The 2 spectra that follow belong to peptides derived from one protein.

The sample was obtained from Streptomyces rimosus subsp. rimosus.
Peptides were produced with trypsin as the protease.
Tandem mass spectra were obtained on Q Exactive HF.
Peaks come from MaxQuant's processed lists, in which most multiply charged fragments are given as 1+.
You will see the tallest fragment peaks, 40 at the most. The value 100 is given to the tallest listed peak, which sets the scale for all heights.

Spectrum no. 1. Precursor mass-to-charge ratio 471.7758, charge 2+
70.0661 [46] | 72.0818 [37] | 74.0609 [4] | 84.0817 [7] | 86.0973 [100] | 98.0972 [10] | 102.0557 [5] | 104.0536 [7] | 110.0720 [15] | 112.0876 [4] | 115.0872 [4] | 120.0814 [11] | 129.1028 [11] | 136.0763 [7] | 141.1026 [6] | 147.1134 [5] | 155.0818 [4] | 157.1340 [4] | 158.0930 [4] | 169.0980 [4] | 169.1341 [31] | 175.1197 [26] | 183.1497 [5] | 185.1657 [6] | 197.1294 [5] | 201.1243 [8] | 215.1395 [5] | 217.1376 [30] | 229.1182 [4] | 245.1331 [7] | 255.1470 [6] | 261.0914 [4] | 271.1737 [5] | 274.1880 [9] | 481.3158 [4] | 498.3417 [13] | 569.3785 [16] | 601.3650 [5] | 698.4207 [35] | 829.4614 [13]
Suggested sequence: IMEAPLLR (0.99)
Interpreted peaks: {"Imm-P": 70.07, "Imm-L/I": 86.10, "Imm-E": 102.06, "Imm-M": 104.05, "Imm-R-NH3": 112.09, "int AP-CO": 141.10, "y(1)-NH3": 158.09, "int AP": 169.10, "y(1)": 175.12, "a(2)": 217.14, "b(2)": 245.13, "int ME": 261.09, "y(2)-NH3": 271.17, "y(4)-NH3": 481.32, "y(4)": 498.34, "y(5)": 569.38, "y(6)": 698.42, "y(7)": 829.46}

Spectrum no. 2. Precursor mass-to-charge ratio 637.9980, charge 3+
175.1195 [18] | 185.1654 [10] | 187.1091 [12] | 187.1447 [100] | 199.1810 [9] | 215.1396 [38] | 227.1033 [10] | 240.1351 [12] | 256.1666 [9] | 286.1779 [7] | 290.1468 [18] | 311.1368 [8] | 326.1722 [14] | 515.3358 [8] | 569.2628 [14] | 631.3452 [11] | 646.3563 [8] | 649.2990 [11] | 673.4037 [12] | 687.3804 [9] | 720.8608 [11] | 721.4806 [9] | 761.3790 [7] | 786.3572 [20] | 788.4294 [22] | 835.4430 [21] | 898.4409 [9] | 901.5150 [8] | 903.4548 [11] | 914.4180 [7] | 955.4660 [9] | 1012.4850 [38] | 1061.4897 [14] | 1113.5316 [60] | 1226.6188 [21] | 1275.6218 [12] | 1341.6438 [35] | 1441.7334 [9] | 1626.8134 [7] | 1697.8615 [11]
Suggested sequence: TLASVVDITGGHDEQTLR (0.99)
Interpreted peaks: {"y(1)": 175.12, "int SV": 187.11, "a(2)": 187.14, "b(2)": 215.14, "b(3)": 286.18, "y(5)": 646.36, "y(13) 2+": 720.86, "y(6)": 761.38, "y(7)": 898.44, "y(8)": 955.47, "y(9)": 1012.49, "y(10)": 1113.53, "y(11)": 1226.62, "y(12)": 1341.64, "y(15)": 1626.81, "y(16)": 1697.86}

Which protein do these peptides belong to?
Lysine--tRNA ligase (lysS, A0ABY3Z3N2).

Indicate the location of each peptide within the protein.
IMEAPLLR (347-354), TLASVVDITGGHDEQTLR (423-440).

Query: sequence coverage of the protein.
26 of its 582 residues (4%).